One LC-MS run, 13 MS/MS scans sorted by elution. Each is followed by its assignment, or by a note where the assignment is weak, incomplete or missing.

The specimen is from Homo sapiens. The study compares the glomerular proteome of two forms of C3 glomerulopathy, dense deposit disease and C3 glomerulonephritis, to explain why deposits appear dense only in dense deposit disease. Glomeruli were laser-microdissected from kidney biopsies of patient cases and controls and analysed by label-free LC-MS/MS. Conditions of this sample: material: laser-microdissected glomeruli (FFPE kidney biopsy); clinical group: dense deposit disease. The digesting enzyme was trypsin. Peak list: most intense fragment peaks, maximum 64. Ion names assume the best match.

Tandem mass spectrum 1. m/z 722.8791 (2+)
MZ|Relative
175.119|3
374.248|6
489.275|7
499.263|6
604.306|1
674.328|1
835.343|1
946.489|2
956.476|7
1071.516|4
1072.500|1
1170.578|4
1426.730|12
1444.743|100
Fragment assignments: 175.119 y(1), 374.248 y(3), 489.275 y(4), 499.263 b(4), 604.306 y(5), 946.489 y(8), 956.476 b(8), 1071.516 b(9), 1444.743 precursor
Ranking:
1. RQVDQLTN(+0.98)DKAR 0.90
Calculated mass: 1443.7430 Da; Mass error: +0.4 ppm; Bond coverage: 5 of 11; From protein: Vimentin (VIM, P08670)

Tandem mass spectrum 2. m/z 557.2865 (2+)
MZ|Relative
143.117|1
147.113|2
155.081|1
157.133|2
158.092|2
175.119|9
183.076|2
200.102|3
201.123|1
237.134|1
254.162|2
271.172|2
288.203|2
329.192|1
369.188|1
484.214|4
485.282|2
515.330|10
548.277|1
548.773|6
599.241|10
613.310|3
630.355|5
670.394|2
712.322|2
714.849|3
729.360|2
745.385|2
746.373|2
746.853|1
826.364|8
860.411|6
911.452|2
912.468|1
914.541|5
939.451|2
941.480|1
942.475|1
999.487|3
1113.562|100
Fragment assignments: 158.092 y(1)-NH3, 175.119 y(1), 237.134 b(2)-NH3, 254.162 b(2), 288.203 y(2), 369.188 b(3), 484.214 b(4), 515.330 y(4), 548.277 precursor-H2O(2+), 548.773 precursor-NH3(2+), 599.241 b(5), 630.355 y(5), 712.322 b(6), 745.385 y(6), 826.364 b(7), 860.411 y(7), 911.452 a(8), 939.451 b(8), 999.487 y(8)-NH3, 1113.562 precursor
Ranking:
1. PRDDDLNLR 0.99
Calculated mass: 1112.5574 Da; Mass error: +0.9 ppm; Bond coverage: 7 of 8; From protein: Collagen alpha-2(VI) chain (COL6A2, P12110)

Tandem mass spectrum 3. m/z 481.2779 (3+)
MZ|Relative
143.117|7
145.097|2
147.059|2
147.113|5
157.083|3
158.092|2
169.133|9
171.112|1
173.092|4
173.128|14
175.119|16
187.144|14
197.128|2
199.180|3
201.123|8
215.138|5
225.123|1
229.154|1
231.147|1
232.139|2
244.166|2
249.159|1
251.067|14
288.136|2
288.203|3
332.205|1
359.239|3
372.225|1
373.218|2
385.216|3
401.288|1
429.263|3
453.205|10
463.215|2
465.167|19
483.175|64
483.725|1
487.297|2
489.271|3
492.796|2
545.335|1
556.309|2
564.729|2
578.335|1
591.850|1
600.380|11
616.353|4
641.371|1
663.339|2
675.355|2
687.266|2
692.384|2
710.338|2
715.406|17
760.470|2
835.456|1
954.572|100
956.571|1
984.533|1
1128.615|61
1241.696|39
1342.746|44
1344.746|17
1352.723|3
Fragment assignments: 158.092 y(1)-NH3, 173.128 a(2), 175.119 y(1), 201.123 b(2), 359.239 y(3), 487.297 y(4), 600.380 y(5), 715.406 y(6), 1128.615 y(9), 1241.696 y(10), 1342.746 y(11)
Ranking:
1. VTIMPK(+57.02)DIQLAR 0.60
2. VTIM(+57.02)PKDIQLAR 0.15
The doubt is over which residue is modified.

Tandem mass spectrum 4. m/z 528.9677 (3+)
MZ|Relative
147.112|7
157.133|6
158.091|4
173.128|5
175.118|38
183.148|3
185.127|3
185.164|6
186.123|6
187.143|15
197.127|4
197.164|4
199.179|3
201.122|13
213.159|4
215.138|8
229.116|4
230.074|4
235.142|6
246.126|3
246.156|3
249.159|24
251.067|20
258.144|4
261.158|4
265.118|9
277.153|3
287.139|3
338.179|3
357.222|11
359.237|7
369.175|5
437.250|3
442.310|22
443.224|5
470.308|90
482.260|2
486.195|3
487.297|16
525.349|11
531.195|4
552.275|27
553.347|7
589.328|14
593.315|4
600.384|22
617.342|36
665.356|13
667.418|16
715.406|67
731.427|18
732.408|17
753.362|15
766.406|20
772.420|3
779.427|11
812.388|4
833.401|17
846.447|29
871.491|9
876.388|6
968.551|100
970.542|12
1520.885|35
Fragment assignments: 157.133 internal LA-CO, 158.091 y(1)-NH3, 173.128 internal VT-CO, 175.118 y(1), 185.127 internal LA, 187.143 internal TI-CO, 197.127 internal TI-H2O, 201.122 internal VT, 215.138 internal TI, 229.116 internal DI, 246.156 y(2), 357.222 b(3), 359.237 y(3), 369.175 internal PK(+27.99)D, 442.310 a(4), 470.308 b(4), 482.260 internal PK(+27.99)DI, 487.297 y(4), 553.347 b(5)-CH4SO, 600.384 y(5), 617.342 b(5), 665.356 y(11)(2+), 715.406 y(6), 871.491 y(7), 968.551 y(8)
Ranking:
1. RVTIM(+15.99)PK(+27.99)DIQLAR 0.90
Calculated mass: 1583.8817 Da; Mass error: -0.3 ppm; Bond coverage: 11 of 12

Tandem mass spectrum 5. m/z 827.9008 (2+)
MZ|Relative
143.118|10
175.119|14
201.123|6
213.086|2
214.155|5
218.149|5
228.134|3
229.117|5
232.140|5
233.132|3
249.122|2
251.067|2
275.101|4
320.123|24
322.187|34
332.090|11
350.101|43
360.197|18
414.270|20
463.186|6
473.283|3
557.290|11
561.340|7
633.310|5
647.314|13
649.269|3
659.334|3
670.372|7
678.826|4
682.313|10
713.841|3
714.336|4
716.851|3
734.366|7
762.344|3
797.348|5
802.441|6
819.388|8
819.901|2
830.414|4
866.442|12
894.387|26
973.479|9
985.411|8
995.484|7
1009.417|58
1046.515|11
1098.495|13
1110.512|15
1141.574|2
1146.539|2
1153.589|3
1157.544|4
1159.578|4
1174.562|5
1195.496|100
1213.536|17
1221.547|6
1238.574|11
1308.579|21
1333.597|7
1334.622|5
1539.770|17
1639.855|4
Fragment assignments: 175.119 y(1), 201.123 a(2), 229.117 b(2), 320.123 internal GDF, 322.187 y(2), 557.290 b(5), 670.372 b(6), 682.313 y(6), 713.841 y(13)(2+), 797.348 y(7), 819.388 precursor-NH3(2+), 973.479 b(9), 985.411 y(9), 1098.495 y(10), 1213.536 y(11), 1333.597 b(13), 1539.770 y(14)
Ranking:
1. DLAK(+14.02)DITSDTSGDFR 0.90
Calculated mass: 1653.7846 Da; Mass error: +1.5 ppm; Bond coverage: 9 of 14; From protein: Annexin A1 (ANXA1, P04083)

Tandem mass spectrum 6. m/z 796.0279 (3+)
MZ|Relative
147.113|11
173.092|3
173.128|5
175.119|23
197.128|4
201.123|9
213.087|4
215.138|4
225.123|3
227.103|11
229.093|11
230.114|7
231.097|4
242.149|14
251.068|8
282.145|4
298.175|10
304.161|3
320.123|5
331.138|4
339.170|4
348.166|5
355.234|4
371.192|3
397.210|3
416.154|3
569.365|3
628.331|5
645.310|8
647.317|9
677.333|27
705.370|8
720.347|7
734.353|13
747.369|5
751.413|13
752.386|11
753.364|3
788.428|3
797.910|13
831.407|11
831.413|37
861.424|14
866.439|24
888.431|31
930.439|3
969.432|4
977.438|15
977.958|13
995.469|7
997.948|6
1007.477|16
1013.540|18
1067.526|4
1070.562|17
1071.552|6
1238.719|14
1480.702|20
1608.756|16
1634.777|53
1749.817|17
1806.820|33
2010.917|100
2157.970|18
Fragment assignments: 175.119 y(1), 229.093 b(3), 339.170 y(6)(2+), 416.154 b(5)-NH3, 677.333 y(6), 734.353 y(7), 831.413 y(8), 888.431 y(9), 977.438 y(20)(2+), 1749.817 y(18), 1806.820 b(20), 2010.917 y(21), 2157.970 y(22)
Ranking:
1. GGNFGFGD(+14.02)SRGGGGNFGPGPGSNFR 0.20
2. GGNFGFGDSR(+14.02)GGGGNFGPGPGSNFR 0.15
The doubt is over which residue is modified.

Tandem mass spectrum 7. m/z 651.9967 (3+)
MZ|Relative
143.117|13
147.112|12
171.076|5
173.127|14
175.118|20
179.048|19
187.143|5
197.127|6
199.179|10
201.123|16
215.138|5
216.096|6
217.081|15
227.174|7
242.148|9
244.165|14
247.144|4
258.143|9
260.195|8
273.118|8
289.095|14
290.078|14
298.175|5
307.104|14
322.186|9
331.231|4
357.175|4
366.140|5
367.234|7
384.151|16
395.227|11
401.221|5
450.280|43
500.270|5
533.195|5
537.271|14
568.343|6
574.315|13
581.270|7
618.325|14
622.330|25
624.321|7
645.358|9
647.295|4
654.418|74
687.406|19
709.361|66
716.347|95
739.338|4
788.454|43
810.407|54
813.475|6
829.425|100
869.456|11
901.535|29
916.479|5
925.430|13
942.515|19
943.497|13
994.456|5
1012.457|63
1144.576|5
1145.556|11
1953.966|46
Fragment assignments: 147.112 y(1), 173.127 internal IS-CO, 199.179 internal II-CO, 201.123 internal IS, 217.081 b(2), 227.174 internal II, 258.143 internal K(+14.02)D, 450.280 y(3), 500.270 internal DLEK(+14.02), 622.330 y(5), 709.361 y(6), 716.347 b(6), 810.407 y(7), 829.425 b(7), 869.456 y(15)(2+), 925.430 y(8), 942.515 b(8), 994.456 y(9)-H2O, 1012.457 y(9), 1144.576 b(10), 1953.966 precursor
Ranking:
1. TDLEK(+14.02)DIISDTSGDFRK 0.65
2. TDLE(+14.02)KDIISDTSGDFRK 0.15
3. TDLEKD(+14.02)IISDTSGDFRK 0.10
The doubt is over which residue is modified.

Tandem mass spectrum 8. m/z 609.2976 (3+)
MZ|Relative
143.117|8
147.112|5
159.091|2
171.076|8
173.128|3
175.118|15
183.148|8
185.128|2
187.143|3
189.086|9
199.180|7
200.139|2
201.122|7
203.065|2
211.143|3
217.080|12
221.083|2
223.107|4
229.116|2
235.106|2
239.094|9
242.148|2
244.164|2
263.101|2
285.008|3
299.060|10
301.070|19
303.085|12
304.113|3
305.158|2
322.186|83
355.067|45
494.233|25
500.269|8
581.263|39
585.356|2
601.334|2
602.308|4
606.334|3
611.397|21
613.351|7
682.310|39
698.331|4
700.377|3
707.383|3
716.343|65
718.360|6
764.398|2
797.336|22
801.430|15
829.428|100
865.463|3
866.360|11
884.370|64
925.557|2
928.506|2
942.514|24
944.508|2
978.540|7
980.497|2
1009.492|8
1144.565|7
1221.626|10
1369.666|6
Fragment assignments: 173.128 internal IS-CO, 175.118 y(1), 189.086 a(2), 201.122 internal IS, 203.065 internal SD, 217.080 b(2), 229.116 internal DL, 235.106 internal DF-CO, 263.101 internal DF, 304.113 internal SDT, 305.158 y(2)-NH3, 322.186 y(2), 494.233 y(4), 500.269 internal DLEK(+14.02), 581.263 y(5), 682.310 y(6), 698.331 b(6)-H2O, 716.343 b(6), 797.336 y(7), 801.430 a(7), 829.428 b(7), 866.360 y(8)-H2O, 884.370 y(8), 942.514 b(8), 1144.565 b(10)
Ranking:
1. TDLEK(+14.02)DIISDTSGDFR 0.65
2. TDLE(+14.02)KDIISDTSGDFR 0.15
3. TDLEKD(+14.02)IISDTSGDFR 0.10
The doubt is over which residue is modified.

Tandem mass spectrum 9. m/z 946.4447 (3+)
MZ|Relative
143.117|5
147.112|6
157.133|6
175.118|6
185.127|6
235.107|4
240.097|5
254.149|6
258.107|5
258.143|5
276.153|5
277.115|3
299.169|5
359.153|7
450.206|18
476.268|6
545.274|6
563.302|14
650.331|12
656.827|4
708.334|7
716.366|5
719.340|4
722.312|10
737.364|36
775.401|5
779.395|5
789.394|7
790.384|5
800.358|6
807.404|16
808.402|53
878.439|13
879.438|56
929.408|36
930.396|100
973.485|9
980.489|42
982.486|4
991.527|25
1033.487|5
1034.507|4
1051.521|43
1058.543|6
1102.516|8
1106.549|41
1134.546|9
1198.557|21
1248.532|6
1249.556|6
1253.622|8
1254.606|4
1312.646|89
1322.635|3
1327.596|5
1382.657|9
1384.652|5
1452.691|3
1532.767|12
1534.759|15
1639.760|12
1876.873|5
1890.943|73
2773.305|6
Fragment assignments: 147.112 y(1), 157.133 internal AL-CO, 185.127 internal AL, 240.097 internal EQ-H2O, 254.149 b(2)-H2O, 258.107 internal EQ, 258.143 y(2)-H2O, 276.153 y(2), 277.115 internal FE, 476.268 y(4), 545.274 b(4), 563.302 y(5), 650.331 y(6), 708.334 b(5), 737.364 y(7), 789.394 b(6)-H2O, 790.384 b(6)-NH3, 807.404 b(6), 808.402 y(8), 878.439 b(7), 879.438 y(9), 980.489 y(10), 991.527 b(8), 1051.521 y(11), 1106.549 b(9), 1198.557 y(12), 1253.622 b(10), 1327.596 y(13), 1382.657 b(11), 1639.760 b(13)
Ranking:
1. EK(+14.02)LC(+57.02)YVALDFEQEM(+15.99)ATAASSSSLEK 0.75
2. E(+14.02)KLC(+57.02)YVALDFEQEM(+15.99)ATAASSSSLEK 0.15
The doubt is over which residue is modified.

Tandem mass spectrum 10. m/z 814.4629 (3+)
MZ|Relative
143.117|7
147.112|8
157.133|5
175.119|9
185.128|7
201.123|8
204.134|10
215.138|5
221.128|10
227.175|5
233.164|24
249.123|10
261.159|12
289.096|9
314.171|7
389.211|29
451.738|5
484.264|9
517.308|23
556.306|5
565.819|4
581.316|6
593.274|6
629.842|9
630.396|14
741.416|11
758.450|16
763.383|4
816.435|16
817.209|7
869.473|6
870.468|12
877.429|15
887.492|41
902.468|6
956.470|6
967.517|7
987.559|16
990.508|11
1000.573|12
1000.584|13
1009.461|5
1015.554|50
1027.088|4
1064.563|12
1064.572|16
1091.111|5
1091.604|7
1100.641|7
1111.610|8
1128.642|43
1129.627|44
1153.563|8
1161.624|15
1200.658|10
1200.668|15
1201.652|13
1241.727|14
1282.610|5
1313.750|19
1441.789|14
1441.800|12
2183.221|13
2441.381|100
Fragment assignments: 147.112 y(1), 157.133 internal LA-CO, 185.128 internal LA, 204.134 y(2), 227.175 internal IL, 233.164 a(2), 261.159 b(2), 314.171 internal LAE, 389.211 y(4), 451.738 b(7)(2+), 517.308 y(5), 556.306 b(9)-NH3(2+), 630.396 y(6), 741.416 y(7)-NH3, 758.450 y(7), 869.473 y(8)-H2O, 870.468 y(8)-NH3, 887.492 y(8), 902.468 b(7), 987.559 a(8), 1000.584 y(9), 1015.554 b(8), 1027.088 b(17)(2+), 1091.111 y(19)(2+), 1091.604 y(19)(2+) M+1, 1100.641 a(9), 1111.610 b(9)-NH3, 1128.642 b(9), 1129.627 y(10), 1200.658 y(11), 1201.652 y(11) M+1, 1241.727 b(10), 1313.750 y(12), 1441.800 b(12), 2441.381 precursor
Ranking:
1. FLEQQNK(+14.02)ILLAELEQLKGQGK 0.70
2. FLE(+14.02)QQNKILLAELEQLKGQGK 0.15
The doubt is over which residue is modified.
From protein: Vimentin (VIM, P08670)

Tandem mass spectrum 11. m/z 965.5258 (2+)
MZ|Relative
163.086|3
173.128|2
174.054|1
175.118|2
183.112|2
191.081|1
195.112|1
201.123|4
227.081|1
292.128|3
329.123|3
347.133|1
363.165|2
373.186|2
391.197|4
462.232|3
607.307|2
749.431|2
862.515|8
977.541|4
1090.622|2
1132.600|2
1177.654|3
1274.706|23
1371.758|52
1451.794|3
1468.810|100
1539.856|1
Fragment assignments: 173.128 a(2), 175.118 y(1), 183.112 b(2)-H2O, 195.112 internal PP, 201.123 b(2), 292.128 internal TW(+3.99), 363.165 internal TW(+3.99)A, 373.186 b(3)-H2O, 391.197 b(3), 462.232 b(4), 607.307 internal PPPSID, 749.431 y(6), 862.515 y(7), 977.541 y(8), 1090.622 y(9), 1177.654 y(10), 1274.706 y(11), 1371.758 y(12), 1451.794 y(13)-NH3, 1468.810 y(13), 1539.856 y(14)
Ranking:
1. VTW(+3.99)APPPSIDLTNFLVR 0.90
Calculated mass: 1929.0360 Da; Mass error: +0.5 ppm; Bond coverage: 11 of 16; From protein: Fibronectin (FN1, P02751)

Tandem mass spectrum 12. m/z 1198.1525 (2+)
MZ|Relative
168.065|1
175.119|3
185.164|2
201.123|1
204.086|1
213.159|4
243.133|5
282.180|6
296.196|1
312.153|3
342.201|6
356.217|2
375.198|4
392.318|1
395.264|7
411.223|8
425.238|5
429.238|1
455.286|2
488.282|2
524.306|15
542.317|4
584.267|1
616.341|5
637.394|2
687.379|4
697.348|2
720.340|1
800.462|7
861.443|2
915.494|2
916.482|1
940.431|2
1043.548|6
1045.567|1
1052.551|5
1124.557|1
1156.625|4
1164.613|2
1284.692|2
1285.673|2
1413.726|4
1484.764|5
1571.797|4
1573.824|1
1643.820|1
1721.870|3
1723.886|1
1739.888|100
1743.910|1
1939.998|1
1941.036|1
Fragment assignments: 687.379 b(6), 800.462 b(7), 915.494 b(8), 1043.548 b(9), 1156.625 b(10), 1284.692 b(11), 1413.726 b(12)
Ranking:
1. VSDKEKIDQLQEELLHTQLK at M+1 0.70

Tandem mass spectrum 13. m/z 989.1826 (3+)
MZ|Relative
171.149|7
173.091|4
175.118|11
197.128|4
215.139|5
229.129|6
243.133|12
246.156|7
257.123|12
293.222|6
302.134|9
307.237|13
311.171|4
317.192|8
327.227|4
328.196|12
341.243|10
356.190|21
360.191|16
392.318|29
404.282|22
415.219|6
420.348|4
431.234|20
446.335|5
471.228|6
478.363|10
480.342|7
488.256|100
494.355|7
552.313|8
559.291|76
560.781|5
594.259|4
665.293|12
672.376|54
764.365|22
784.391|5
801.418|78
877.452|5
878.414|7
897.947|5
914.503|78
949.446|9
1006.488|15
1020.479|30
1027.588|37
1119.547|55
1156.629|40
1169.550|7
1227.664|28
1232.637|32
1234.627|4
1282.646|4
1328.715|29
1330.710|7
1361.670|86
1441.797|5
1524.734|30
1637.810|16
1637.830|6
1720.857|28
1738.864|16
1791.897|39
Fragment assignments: 173.091 internal TA, 175.118 y(1), 197.128 internal PV, 215.139 internal LT, 229.129 y(2)-NH3, 243.133 internal LE, 246.156 y(2), 257.123 internal NAA, 302.134 internal TAE, 317.192 y(3), 328.196 a(5), 356.190 b(5), 360.191 internal PVY, 415.219 internal LTAE, 431.234 y(4), 471.228 y(5)-NH3, 488.256 y(5), 552.313 b(7), 559.291 y(6), 594.259 internal PVYM(+31.99)A, 665.293 internal PVYM(+31.99)AA, 672.376 y(7), 784.391 y(8)-NH3, 801.418 y(8), 914.503 y(9), 949.446 b(10), 1020.479 b(11), 1027.588 y(10), 1119.547 b(12), 1156.629 y(11), 1227.664 y(12), 1232.637 b(13), 1328.715 y(13), 1361.670 b(14), 1441.797 y(14), 1524.734 b(15), 1637.830 b(16), 1720.857 b(17)-H2O, 1738.864 b(17), 1791.897 b(18)-H2O
Ranking:
1. VGAGAPVYM(+31.99)AAVLEYLTAEILELAGNAAR 0.85
Calculated mass: 2964.5267 Da; Mass error: -0.2 ppm; Bond coverage: 21 of 28